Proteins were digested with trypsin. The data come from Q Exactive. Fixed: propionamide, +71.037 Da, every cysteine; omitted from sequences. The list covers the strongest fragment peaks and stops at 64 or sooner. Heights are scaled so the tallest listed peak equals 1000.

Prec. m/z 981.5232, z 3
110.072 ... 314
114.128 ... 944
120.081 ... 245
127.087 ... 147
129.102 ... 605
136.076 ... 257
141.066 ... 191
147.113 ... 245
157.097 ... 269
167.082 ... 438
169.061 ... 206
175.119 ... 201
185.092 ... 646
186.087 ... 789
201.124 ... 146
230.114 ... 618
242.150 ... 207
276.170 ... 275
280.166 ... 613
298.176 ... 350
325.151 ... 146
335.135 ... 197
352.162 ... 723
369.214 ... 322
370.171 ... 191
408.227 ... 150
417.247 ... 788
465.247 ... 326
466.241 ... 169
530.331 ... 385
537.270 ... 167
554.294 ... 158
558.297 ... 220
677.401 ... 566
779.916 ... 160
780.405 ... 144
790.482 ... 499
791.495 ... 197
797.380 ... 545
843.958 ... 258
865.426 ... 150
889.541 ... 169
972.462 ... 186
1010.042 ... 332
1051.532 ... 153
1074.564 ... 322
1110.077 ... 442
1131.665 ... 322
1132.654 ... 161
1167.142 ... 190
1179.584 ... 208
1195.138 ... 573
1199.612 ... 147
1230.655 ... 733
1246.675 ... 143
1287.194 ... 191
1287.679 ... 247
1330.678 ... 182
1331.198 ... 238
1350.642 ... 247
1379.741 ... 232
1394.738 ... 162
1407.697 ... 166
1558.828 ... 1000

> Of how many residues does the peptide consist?
The peptide has 29 residues.

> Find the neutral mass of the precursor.
Using (m/z − 1.00728) × 3, the mass is 2941.548 Da.

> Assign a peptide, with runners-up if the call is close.
ANPSIAGLAEGQFKPSQDGNAVLFIGNVK (very high)

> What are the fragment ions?
y1 147.113; y4 417.247; y5 530.331; y6 677.401; y7 790.482; y8 889.541; y11 1131.665; y12 1246.675; y15 1558.828; y15^2 779.916; y16^2 843.958; y19^2 1010.042; y20^2 1074.564; y21^2 1110.077; y23^2 1195.138; y24^2 1230.655; y25^2 1287.194; b2 186.087; b4 370.171; b6 554.294; y1-H2O 129.102; b2-NH3 169.061; b4-H2O 352.162; b5-H2O 465.247; b6-NH3 537.270; int(PS-CO) 157.097; int(PS-H2O) 167.082; int(PS) 185.092; int(SI) 201.124; int(IAG) 242.150; int(FK) 276.170; int(PSI-H2O) 280.166; int(PSI) 298.176; int(PSIA) 369.214; imm F 120.081

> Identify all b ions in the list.
b2, b4 and b6.

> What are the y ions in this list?
y1, y4, y5, y6, y7, y8, y11, y12, y15, y16, y19, y20, y21, y23, y24 and y25.